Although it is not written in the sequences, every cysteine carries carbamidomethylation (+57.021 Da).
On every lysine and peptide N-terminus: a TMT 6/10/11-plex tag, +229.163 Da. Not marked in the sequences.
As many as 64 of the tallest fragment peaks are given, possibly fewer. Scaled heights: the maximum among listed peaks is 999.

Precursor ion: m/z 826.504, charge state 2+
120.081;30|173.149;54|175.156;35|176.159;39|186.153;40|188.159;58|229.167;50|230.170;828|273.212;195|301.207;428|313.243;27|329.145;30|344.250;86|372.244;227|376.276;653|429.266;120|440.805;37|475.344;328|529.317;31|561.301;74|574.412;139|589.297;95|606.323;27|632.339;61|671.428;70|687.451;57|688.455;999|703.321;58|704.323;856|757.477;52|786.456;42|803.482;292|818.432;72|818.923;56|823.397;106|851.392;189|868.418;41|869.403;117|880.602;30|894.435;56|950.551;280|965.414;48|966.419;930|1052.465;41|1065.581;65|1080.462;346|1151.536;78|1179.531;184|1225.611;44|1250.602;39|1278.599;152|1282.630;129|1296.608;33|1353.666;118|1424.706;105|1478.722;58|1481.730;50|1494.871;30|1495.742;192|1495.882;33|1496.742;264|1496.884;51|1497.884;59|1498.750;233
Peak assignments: [(376.276, "y1+ +K"), (880.602, "y3+ +KF"), (301.207, "b1+ +A"), (529.317, "b3+ +ID"), (273.212, "a1+"), (120.081, "imm F"), (230.170, "intact tag")]
Sequence: AIDQDKFK - 0.90
Elemental formula: C67[13C]12H129N14[15N]3O20 | Share of listed intensity explained: 21% | Bonds covered: 4 of 7 | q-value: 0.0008 | Protein match: Glycine N-acyltransferase (Glyat, Q91XE0) | Protein's organism: Mus musculus | Neutral mass: 1650.993 Da

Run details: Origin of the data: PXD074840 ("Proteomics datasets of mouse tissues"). The sample comes from Mus musculus. Conditions of this sample: strain: C57BL/6N; sex: male and female mixed in TMT set. Protease used: trypsin. Setup: Orbitrap Exploris 240, HCD.